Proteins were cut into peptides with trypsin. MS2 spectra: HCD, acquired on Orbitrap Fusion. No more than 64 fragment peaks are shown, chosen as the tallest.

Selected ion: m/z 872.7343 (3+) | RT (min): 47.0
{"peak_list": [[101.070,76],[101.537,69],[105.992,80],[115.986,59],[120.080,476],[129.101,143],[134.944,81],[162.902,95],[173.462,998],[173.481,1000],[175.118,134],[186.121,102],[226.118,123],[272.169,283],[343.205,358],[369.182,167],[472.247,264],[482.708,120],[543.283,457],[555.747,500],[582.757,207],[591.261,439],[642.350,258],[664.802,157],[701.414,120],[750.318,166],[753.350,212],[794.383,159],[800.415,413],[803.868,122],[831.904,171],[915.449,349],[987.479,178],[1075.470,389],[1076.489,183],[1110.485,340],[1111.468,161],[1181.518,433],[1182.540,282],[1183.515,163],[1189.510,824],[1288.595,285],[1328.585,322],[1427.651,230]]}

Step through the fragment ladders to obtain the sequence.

The precursor is at m/z 872.7343, its charge is 3+, and its neutral mass is 2615.181 Da.

Beginning at water plus a proton (19.018), read the y ions from the C-terminus:
y1 175.118: +156.100 = R
y2 272.169: +97.051 = P
y3 343.205: +71.036 = A
y4 472.247: +129.042 = E
y5 543.283: +71.036 = A
y6 642.350: +99.067 = V
y8 800.415: +158.065 = tentatively A + S, or G + T, order unknown
y9 915.449: +115.034 = D
y10 1075.470: +160.021 = C(+57.02)
y11 1189.510: +114.040 = N
y12 1288.595: +99.085 = V
The last y ion falls 1327.59 short of MH+, which corresponds to an open gap

Here is the b series, read from the N-terminus and starting from a proton (1.007):
b ion 369.182: +368.175 = an open gap
b ion 753.350: +384.168 = an open gap
b ion 1110.485: +357.135 = an open gap
b ion 1181.518: +71.033 = A
b ion 1328.585: +147.067 = F
b ion 1427.651: +99.066 = V

What the steps support is [gap 368.175][gap 384.168][gap 357.135]AFVNC[Carbamidomethyl]D[gap 158.065]VAEAPR; they leave the rest open.

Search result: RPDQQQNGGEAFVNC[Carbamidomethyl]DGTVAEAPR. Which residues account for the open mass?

368.175: RPD, 368.181 by calculation
384.168: QQQ, 384.176 by calculation
357.135: NGGE, 357.128 by calculation
158.065: GT, 158.069 by calculation
Whole peptide: calculated 2615.178 Da, measured 2615.181.

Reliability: 99%
What each peak is: 101.070 imm Q | 120.080 imm F | 175.118 y1 | 272.169 y2 | 343.205 y3 | 369.182 b3 | 472.247 y4 | 482.708 b9-NH3++ | 543.283 y5 | 555.747 b10++ | 582.757 b11-NH3++ | 591.261 b11++ | 642.350 y6 | 664.802 b12++ | 753.350 b6 | 800.415 y8 | 915.449 y9 | 1075.470 y10 | 1110.485 b10 | 1181.518 b11 | 1189.510 y11 | 1288.595 y12 | 1328.585 b12 | 1427.651 b13